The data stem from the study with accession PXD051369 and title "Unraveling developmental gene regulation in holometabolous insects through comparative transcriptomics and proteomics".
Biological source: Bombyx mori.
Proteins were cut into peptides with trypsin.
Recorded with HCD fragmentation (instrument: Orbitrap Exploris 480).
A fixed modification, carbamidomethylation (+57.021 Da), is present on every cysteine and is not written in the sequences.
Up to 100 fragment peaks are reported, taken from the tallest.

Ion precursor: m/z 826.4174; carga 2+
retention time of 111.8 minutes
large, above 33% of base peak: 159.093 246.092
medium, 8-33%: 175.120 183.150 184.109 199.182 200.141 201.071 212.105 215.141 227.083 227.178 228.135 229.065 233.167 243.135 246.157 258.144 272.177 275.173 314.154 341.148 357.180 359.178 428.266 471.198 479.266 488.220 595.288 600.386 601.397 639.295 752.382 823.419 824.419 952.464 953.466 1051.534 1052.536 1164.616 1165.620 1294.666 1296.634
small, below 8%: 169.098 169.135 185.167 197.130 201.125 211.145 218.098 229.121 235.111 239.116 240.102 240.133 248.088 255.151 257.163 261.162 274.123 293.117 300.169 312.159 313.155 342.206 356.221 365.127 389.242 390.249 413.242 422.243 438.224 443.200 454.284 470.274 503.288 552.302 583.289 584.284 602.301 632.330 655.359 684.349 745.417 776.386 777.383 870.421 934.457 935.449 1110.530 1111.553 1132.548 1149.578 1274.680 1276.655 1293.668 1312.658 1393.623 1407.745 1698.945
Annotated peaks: y_2 +QK at 275.173; y_3 +F at 422.243; y_4 +G at 479.266; y_5 +C at 639.295; y_6 +L at 752.382; y_7 +A at 823.419; y_8 +E at 952.464; y_9 +V at 1051.534; y_10 +L at 1164.616; y_11 +E at 1293.668; b_2 +MN at 246.092; b_3 +I at 359.178; b_4 +E at 488.220; y_2-H2O at 257.163; y_2-NH3 at 258.144; y_8-H2O at 934.457; b_2-NH3 at 229.065; b_4-NH3 at 471.198; b_5-NH3 at 584.284; a_2 at 218.098; int ELV at 342.206; int IEL at 356.221; int NIE at 357.180; int LVEA at 413.242
Candidates, best first:
1. MNIELVEALCGFQK | very high, 99%
Modified residues: only the fixed ones
Elemental formula: C72H118N18O22S2
Monoisotopic mass: 1650.8109 Da
Share of listed intensity explained: 35%
Backbone bonds with an ion: 11 of 13
Protein match: DnaJ homolog subfamily A member 1 (692990, Q2F5I7)
Position in protein: 266-279
Species: Bombyx mori